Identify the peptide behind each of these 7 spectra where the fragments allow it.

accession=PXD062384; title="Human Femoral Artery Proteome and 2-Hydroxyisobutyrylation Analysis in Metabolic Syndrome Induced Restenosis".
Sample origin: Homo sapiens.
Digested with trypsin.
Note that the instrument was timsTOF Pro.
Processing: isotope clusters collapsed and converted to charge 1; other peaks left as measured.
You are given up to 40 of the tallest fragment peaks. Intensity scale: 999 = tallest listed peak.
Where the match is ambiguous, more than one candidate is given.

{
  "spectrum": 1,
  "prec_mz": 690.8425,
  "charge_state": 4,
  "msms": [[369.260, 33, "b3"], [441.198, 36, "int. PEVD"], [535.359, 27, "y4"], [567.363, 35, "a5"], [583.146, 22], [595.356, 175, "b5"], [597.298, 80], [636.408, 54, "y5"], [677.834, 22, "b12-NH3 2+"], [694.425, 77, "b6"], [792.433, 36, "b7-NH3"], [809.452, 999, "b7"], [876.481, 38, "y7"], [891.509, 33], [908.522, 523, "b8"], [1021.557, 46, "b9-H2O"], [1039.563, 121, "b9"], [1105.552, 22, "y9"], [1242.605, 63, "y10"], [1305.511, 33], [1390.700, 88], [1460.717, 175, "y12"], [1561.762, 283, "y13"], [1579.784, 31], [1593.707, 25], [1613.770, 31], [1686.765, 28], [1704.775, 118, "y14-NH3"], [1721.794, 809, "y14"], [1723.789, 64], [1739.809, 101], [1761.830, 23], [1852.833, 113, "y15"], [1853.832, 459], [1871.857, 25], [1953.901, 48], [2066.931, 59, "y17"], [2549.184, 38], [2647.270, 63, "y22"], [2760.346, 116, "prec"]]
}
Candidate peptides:
* LVRPEVDVMC[Carbamidomethyl]TAFHDNE[Dehydrated]ETFLKK	30%
* LVRPEVDVMC[Carbamidomethyl]TAFHDNEE[Dehydrated]TFLKK	30%
* LVRPEVDVMC[Carbamidomethyl]TAFHD[Dehydrated]NEETFLKK	30%
These differ only in where the modification sits.

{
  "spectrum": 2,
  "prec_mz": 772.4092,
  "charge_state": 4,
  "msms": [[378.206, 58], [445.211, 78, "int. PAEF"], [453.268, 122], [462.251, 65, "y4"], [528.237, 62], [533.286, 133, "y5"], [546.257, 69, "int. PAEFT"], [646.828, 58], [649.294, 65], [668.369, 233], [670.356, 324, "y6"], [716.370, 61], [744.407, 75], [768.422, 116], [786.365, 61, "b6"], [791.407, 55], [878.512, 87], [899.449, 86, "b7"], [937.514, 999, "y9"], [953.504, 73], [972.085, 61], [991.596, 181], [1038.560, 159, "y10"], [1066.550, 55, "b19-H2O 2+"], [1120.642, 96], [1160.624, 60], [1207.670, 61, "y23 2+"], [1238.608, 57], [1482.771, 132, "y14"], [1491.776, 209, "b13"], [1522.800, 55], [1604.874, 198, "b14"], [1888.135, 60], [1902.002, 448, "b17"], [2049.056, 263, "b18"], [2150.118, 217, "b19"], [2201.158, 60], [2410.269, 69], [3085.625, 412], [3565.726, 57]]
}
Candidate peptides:
* LLSHC[Cysteinyl]LLVTLAAHLPAEFTPAVHASLDK	35%

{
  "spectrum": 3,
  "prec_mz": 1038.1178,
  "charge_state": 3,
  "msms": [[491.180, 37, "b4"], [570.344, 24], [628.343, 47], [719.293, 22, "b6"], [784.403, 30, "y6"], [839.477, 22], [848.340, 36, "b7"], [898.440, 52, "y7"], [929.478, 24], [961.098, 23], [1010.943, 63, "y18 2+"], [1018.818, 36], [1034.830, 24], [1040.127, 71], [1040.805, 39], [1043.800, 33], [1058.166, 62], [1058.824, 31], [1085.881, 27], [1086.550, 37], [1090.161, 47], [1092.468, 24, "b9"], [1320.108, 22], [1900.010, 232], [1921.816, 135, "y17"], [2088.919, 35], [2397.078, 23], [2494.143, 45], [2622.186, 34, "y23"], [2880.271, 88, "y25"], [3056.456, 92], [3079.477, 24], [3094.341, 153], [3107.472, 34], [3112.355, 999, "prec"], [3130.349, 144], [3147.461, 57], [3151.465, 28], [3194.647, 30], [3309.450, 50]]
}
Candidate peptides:
* MTEEEVEMLVAGHEDSN[Ammonia-loss]GC[Carbamidomethyl]INYEAFVR	35%

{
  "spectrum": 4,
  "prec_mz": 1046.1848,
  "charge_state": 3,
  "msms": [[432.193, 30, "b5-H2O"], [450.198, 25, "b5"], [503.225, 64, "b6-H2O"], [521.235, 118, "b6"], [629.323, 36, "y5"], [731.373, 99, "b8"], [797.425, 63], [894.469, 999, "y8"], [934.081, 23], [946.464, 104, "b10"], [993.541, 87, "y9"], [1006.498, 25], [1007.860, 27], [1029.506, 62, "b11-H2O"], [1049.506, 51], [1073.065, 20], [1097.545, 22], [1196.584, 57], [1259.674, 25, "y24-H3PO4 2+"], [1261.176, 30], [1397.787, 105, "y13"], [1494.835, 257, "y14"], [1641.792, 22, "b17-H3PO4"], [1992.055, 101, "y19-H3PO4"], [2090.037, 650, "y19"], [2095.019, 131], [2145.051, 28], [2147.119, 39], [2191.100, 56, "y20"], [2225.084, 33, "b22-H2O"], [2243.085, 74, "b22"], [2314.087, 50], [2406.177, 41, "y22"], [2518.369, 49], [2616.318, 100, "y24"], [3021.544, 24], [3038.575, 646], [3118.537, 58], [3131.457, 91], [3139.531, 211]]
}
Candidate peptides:
* ASGSFAPISQTPPSFS[Phospho]PPPPLVPPAPEDLR	75%
* ASGSFAPISQTPPS[Phospho]FSPPPPLVPPAPEDLR	5%
These differ only in where the modification sits.

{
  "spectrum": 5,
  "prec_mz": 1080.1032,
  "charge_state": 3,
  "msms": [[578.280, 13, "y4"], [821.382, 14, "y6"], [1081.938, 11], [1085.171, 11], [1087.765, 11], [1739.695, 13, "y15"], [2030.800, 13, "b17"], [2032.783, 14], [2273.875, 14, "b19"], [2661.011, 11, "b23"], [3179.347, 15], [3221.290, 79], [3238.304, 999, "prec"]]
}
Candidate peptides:
* FSTWDNDNDKFEGNC[Carbamidomethyl]AEQDGSGWWMNK	60%

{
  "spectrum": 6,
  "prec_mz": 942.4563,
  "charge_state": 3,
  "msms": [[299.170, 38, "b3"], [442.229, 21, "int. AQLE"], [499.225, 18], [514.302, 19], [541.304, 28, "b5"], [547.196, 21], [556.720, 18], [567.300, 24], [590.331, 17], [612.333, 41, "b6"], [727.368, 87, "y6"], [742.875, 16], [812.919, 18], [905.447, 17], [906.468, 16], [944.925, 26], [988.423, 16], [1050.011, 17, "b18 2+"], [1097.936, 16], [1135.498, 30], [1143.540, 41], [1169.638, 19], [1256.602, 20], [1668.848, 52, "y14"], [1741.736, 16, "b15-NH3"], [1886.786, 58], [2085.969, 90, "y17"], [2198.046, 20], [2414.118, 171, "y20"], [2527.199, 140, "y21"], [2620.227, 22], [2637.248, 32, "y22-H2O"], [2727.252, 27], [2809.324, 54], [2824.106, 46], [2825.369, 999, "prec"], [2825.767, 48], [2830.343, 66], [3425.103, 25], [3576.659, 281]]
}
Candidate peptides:
* VAQLEAQC[Carbamidomethyl]QEPC[Carbamidomethyl]KDTVQIH[Carbamidomethyl]DITGK	30%
* VAQLEAQC[Carbamidomethyl]QEPC[Carbamidomethyl]KDTVQIHD[Carbamidomethyl]ITGK	10%
These differ only in where the modification sits.

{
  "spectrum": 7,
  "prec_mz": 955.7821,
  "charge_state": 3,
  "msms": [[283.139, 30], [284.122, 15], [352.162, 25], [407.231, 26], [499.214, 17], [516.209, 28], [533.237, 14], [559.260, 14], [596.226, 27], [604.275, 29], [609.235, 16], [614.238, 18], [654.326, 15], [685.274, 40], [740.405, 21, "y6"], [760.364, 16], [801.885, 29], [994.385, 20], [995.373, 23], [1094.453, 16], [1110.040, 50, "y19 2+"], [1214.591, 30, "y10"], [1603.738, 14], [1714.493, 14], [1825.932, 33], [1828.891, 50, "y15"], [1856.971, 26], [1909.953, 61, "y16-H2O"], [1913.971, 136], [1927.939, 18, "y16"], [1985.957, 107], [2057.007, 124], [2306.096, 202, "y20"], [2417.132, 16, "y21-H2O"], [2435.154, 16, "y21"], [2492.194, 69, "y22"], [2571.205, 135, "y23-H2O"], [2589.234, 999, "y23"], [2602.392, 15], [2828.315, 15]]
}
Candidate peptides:
* FEPGQ[Deamidated]SYAGVVQYSHSQMQEHVSLR	35%
* FEPGQSYAGVVQ[Deamidated]YSHSQMQEHVSLR	10%
* FEPGQSYAGVVQYSHSQMQ[Deamidated]EHVSLR	10%
* FEPGQSYAGVVQYSHSQ[Deamidated]MQEHVSLR	5%
These differ only in where the modification sits.